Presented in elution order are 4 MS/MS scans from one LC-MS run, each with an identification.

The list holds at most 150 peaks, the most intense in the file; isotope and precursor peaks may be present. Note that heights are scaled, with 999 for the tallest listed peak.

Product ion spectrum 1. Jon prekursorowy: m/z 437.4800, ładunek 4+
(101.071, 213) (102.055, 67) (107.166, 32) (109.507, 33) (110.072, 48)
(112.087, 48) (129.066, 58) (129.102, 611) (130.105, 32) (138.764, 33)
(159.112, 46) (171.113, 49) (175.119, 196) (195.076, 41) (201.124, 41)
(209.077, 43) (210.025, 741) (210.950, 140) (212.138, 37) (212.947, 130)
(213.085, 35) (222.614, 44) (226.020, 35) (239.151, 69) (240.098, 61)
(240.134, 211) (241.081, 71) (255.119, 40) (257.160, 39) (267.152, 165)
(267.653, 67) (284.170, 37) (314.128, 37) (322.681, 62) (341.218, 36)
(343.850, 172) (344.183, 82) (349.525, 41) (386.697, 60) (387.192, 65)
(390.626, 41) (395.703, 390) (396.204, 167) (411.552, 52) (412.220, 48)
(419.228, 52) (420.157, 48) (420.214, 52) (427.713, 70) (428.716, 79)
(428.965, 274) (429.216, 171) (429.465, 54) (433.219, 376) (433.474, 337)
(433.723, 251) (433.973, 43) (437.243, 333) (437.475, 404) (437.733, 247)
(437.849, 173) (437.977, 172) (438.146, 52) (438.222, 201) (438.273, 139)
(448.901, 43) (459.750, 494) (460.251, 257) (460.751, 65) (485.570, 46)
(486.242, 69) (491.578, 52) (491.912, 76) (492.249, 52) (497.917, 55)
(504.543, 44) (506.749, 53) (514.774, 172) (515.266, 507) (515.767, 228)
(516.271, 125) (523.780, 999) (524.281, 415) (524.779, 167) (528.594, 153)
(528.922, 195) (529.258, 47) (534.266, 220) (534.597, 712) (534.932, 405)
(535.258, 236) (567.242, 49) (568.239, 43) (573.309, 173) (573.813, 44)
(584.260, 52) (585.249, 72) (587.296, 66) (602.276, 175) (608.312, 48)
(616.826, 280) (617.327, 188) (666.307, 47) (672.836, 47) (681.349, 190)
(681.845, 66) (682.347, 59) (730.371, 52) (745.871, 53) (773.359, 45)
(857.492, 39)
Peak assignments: 175.12: y1 +R, 267.15: y4^2 +AMR, 395.70: y6^2 +QE, 459.75: y7^2 +K, 523.78: y8^2 +Q, 349.53: y8^3, 573.31: y9^2 +V, 616.83: y10^2 +S, 411.55: y10^3, 681.35: y11^2 +E, 745.87: y12^2 +E, 257.16: b2 +KQ, 602.28: b5 +EES, 429.22: b11^3, 386.70: y6-H2O^2, 387.19: y6-NH3^2, 514.77: y8-H2O^2, 515.27: y8-NH3^2, 608.31: y10-NH3^2, 672.84: y11-NH3^2, 239.15: b2-H2O, 240.13: b2-NH3, 584.26: b5-H2O, 585.25: b5-NH3, 433.22: prec-NH3^4, 437.48: prec^4, 101.07: imm Q, 102.06: imm E, 112.09: imm R-NH3, 267.65: y4^2 M+1, 396.20: y6^2 M+1, 433.47: prec-NH3^4 M+1, 433.72: prec-NH3^4 M+2, 433.97: prec-NH3^4 M+3, 460.25: y7^2 M+1, 460.75: y7^2 M+2, 515.77: y8-NH3^2 M+1, 516.27: y8-NH3^2 M+2, 524.28: y8^2 M+1, 524.78: y8^2 M+2, 573.81: y9^2 M+1, 617.33: y10^2 M+1, 681.85: y11^2 M+1, 682.35: y11^2 M+2
Proposed peptides:
1. KQEESVQKQEAMRR	99%
Chemical formula: C70H123N25O25S

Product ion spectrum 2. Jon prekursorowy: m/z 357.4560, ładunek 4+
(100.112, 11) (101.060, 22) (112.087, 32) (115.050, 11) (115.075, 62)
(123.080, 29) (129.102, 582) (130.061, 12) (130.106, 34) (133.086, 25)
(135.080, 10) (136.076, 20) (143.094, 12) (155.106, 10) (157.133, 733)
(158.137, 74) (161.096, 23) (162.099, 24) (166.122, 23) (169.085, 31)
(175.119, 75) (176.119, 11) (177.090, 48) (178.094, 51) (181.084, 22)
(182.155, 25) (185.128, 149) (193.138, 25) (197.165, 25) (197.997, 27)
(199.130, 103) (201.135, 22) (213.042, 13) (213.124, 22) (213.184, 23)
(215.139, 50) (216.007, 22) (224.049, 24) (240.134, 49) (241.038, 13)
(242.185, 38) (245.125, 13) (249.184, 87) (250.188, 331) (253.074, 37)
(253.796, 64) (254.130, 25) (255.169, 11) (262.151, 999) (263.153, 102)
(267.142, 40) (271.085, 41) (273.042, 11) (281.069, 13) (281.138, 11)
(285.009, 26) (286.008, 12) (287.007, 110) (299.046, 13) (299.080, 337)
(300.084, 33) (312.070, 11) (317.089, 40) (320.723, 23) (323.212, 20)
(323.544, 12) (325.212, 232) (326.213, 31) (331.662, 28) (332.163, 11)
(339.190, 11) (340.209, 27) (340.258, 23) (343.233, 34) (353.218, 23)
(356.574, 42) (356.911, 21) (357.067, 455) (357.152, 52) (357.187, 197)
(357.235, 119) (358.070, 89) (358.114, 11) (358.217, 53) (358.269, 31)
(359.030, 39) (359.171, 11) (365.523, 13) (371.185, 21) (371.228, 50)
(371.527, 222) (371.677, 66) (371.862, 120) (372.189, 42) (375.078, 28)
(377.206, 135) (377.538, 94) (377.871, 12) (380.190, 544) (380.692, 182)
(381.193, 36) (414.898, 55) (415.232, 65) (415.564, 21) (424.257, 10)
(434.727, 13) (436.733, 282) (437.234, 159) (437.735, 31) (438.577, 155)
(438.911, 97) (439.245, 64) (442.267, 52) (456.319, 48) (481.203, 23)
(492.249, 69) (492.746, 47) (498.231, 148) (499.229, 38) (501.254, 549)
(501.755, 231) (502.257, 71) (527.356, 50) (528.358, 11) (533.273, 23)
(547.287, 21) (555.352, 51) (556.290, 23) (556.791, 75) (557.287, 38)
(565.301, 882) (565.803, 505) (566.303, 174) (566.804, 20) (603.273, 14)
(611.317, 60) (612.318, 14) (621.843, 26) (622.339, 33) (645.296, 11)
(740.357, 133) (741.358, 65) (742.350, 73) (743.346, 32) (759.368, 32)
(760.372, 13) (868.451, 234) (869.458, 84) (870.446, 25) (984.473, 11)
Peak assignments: 175.12: y1 +R, 262.15: y2 +S, 533.27: y4 +RD, 267.14: y4^2, 331.66: y5^2 +E, 759.37: y6 +P, 380.19: y6^2, 253.80: y6^3, 436.73: y7^2 +I, 501.25: y8^2 +E, 565.30: y9^2 +K, 377.21: y9^3, 621.84: y10^2 +I, 414.90: y10^3, 438.58: y11^3 +A, 185.13: b2 +IA, 555.35: b5 +IKE, 245.13: y2-NH3, 359.17: y3-H2O, 645.30: y5-NH3, 742.35: y6-NH3, 371.19: y6-H2O^2, 371.68: y6-NH3^2, 984.47: y8-NH3, 492.25: y8-H2O^2, 556.29: y9-H2O^2, 556.79: y9-NH3^2, 157.13: a2, 527.36: a5, 242.19: IK internal, 353.22: IKE-H2O internal, 371.23: IKE internal, 442.27: AIKE internal, 498.23: PERD internal, 112.09: imm R-NH3, 158.14: a2 M+1, 254.13: y6^3 M+1, 263.15: y2 M+1, 332.16: y5^2 M+1, 377.54: y9^3 M+1, 377.87: y9^3 M+2, 380.69: y6^2 M+1, 381.19: y6^2 M+2, 415.23: y10^3 M+1, 415.56: y10^3 M+2, 437.23: y7^2 M+1, 437.74: y7^2 M+2, 438.91: y11^3 M+1, 439.25: y11^3 M+2, 492.75: y8-H2O^2 M+1, 501.76: y8^2 M+1, 502.26: y8^2 M+2, 528.36: a5 M+1, 565.80: y9^2 M+1, 566.30: y9^2 M+2, 566.80: y9^2 M+3, 622.34: y10^2 M+1, 760.37: y6 M+1
Proposed peptides:
1. IAIKEIPERDSR	99%
Chemical formula: C61H107N19O20

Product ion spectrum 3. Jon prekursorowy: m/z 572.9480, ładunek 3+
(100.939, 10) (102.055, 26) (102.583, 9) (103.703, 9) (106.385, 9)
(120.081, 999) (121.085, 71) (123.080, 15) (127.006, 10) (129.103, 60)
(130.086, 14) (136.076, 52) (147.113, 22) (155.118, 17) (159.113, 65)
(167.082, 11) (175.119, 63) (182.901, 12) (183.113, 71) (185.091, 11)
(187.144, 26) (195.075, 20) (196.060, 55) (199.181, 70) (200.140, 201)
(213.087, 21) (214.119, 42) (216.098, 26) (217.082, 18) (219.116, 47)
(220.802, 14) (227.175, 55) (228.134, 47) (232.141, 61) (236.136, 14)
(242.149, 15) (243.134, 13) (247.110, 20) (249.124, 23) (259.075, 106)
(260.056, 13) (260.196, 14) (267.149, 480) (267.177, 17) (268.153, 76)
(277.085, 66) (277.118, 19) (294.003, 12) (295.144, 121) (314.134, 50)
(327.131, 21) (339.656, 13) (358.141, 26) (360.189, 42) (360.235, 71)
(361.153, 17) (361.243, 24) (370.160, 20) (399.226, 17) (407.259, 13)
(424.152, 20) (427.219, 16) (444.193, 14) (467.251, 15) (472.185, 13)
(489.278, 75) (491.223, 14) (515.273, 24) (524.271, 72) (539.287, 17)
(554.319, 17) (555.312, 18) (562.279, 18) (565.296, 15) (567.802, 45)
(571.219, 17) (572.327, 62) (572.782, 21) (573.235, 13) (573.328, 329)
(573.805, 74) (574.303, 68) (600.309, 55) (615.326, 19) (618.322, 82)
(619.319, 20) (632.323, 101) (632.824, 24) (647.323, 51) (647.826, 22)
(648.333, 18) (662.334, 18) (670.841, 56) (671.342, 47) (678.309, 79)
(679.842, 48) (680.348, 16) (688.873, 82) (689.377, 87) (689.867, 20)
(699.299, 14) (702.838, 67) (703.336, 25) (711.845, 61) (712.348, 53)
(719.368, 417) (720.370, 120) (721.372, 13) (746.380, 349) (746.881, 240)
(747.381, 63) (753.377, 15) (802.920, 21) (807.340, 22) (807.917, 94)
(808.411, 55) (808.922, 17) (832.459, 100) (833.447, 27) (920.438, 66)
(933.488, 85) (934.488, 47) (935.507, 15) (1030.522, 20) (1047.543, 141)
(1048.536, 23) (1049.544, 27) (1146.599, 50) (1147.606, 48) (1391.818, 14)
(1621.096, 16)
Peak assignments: 175.12: y1 +R, 232.14: y2 +G, 360.24: y3 +K, 489.28: y4 +E, 618.32: y5 +E, 719.37: y6 +T, 360.19: y6^2, 832.46: y7 +I, 933.49: y8 +T, 467.25: y8^2, 1047.54: y9 +N, 524.27: y9^2, 1146.60: y10 +V, 647.32: y11^2 +M[Oxidation], 711.85: y12^2 +E, 295.14: b2 +FF, 571.22: b4 +EM[Oxidation], 236.14: y4-H2O^2, 600.31: y5-H2O, 1030.52: y9-NH3, 515.27: y9-H2O^2, 565.30: y10-NH3^2, 615.33: y11-CH4SO^2, 702.84: y12-H2O^2, 267.15: a2, 214.12: VN internal, 216.10: NT internal, 219.12: M[Oxidation]V-CO internal, 247.11: M[Oxidation]V internal, 249.12: FE-CO internal, 259.08: EM[Oxidation]-H2O internal, 277.09: EM[Oxidation] internal, 277.12: FE internal, 361.15: M[Oxidation]VN internal, 424.15: FEM[Oxidation] internal, 102.06: imm E, 120.08: imm F, 121.09: imm F M+1, 268.15: a2 M+1, 619.32: y5 M+1, 647.83: y11^2 M+1, 648.33: y11^2 M+2, 703.34: y12-H2O^2 M+1, 712.35: y12^2 M+1, 720.37: y6 M+1, 721.37: y6 M+2, 934.49: y8 M+1, 1147.61: y10 M+1
Proposed peptides:
1. FFEM[Oxidation]VNTITEEKGR	99%
Chemical formula: C75H117N19O25S

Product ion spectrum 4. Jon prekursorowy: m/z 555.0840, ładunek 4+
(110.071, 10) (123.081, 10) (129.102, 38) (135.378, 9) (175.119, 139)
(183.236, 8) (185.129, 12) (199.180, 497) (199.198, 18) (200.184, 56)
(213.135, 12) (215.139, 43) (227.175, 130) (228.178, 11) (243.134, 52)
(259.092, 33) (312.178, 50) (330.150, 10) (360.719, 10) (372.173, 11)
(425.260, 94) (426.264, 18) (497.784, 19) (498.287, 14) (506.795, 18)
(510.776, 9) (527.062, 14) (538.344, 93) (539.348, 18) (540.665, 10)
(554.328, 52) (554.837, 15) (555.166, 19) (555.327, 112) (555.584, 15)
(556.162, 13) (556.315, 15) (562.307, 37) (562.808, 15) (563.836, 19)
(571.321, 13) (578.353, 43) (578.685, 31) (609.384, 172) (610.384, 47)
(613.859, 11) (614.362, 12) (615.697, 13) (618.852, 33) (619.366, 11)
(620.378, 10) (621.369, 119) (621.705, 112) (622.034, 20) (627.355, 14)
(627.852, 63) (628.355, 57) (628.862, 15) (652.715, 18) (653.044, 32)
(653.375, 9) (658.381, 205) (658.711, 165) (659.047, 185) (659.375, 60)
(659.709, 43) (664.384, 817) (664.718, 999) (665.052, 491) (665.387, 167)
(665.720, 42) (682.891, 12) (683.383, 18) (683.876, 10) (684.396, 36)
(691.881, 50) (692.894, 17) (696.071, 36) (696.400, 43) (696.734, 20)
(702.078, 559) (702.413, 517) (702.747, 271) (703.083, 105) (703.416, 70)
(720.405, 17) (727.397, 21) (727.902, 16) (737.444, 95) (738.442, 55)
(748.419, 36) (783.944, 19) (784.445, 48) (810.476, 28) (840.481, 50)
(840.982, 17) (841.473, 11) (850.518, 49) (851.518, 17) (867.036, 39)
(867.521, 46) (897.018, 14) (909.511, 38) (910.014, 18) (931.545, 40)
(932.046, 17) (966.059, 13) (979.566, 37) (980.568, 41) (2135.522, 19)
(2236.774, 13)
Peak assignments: 175.12: y1 +R, 312.18: y2 +H, 425.26: y3 +L, 213.14: y3^2, 538.34: y4 +L, 609.38: y5 +A, 737.44: y6 +Q, 850.52: y7 +L, 979.57: y8 +E, 618.85: y10^2 +EK, 682.89: y11^2 +K, 810.48: y13^2 +VR, 540.67: y13^3, 867.04: y14^2 +L, 578.35: y14^3, 931.55: y15^2 +E, 621.37: y15^3, 664.38: y16^3 +E, 702.08: y17^3 +L, 227.18: b2 +LL, 684.40: b11^2, 840.48: b14^2 +LQA, 897.02: b15^2 +L, 720.41: y6-NH3, 199.18: a2, 185.13: AL internal, 215.14: LE-CO internal, 243.13: LE internal, 259.09: EE internal, 372.17: LEE internal, 110.07: imm H, 200.18: a2 M+1, 228.18: b2 M+1, 426.26: y3 M+1, 539.35: y4 M+1, 578.69: y14^3 M+1, 610.38: y5 M+1, 621.71: y15^3 M+1, 622.03: y15^3 M+2, 664.72: y16^3 M+1, 665.05: y16^3 M+2, 665.39: y16^3 M+3, 702.41: y17^3 M+1, 702.75: y17^3 M+2, 703.08: y17^3 M+3, 738.44: y6 M+1, 840.98: b14^2 M+1, 851.52: y7 M+1, 932.05: y15^2 M+1, 980.57: y8 M+1
Proposed peptides:
1. LLEELVRKEKELQALLHR	99%
Chemical formula: C99H173N29O28

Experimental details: The biological material was derived from Homo sapiens. Experimental condition: tag: TAP. Digestion of the proteins employed trypsin. Fragmentation was carried out by HCD.